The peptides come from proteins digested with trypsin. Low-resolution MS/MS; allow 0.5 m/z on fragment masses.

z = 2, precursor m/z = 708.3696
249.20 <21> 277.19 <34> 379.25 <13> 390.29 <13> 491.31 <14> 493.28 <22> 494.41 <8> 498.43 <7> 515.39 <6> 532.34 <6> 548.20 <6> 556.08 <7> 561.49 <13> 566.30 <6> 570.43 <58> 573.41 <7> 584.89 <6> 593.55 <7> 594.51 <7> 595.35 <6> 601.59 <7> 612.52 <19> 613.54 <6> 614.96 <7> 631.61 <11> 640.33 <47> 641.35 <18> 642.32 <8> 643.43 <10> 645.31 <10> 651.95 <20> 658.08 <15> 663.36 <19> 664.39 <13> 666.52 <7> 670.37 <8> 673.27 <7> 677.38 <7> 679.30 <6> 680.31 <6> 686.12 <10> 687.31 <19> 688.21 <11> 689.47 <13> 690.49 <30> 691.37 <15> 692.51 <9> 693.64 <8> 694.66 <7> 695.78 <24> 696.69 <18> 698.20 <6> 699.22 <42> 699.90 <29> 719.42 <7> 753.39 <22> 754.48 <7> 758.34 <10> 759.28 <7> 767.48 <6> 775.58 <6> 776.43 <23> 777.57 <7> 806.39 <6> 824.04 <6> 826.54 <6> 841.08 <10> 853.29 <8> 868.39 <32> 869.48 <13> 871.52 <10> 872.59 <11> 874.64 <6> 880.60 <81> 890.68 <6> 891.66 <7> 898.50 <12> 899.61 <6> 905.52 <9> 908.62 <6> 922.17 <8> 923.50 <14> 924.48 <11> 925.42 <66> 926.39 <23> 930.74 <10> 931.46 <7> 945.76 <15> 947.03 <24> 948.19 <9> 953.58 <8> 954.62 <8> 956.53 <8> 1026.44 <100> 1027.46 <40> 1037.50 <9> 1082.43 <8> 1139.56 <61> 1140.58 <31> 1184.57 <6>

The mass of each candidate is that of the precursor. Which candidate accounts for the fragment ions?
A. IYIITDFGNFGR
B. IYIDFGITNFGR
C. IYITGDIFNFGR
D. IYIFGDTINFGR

Final answer: C, IYITGDIFNFGR. Matched b and y ions stand at 12 for A, 12 for B, 19 for C and 12 for D.

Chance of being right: 99%
Assignments: 379.25 -> y3, 493.28 -> y4, 640.33 -> y5, 753.39 -> y6, 868.39 -> y7, 925.42 -> y8, 1026.44 -> y9, 1139.56 -> y10, 570.43 -> y10(2+), 651.95 -> y11(2+), 277.19 -> b2, 390.29 -> b3, 491.31 -> b4, 548.20 -> b5, 663.36 -> b6, 776.43 -> b7, 923.50 -> b8, 1037.50 -> b9, 1184.57 -> b10, 645.31 -> b6-H2O, 758.34 -> b7-H2O, 905.52 -> b8-H2O, 249.20 -> a2, 699.22 -> precursor-H2O(2+), 494.41 -> y4 iso1, 641.35 -> y5 iso1, 754.48 -> y6 iso1, 777.57 -> b7 iso1, 869.48 -> y7 iso1, 926.39 -> y8 iso1, 1027.46 -> y9 iso1, 1140.58 -> y10 iso1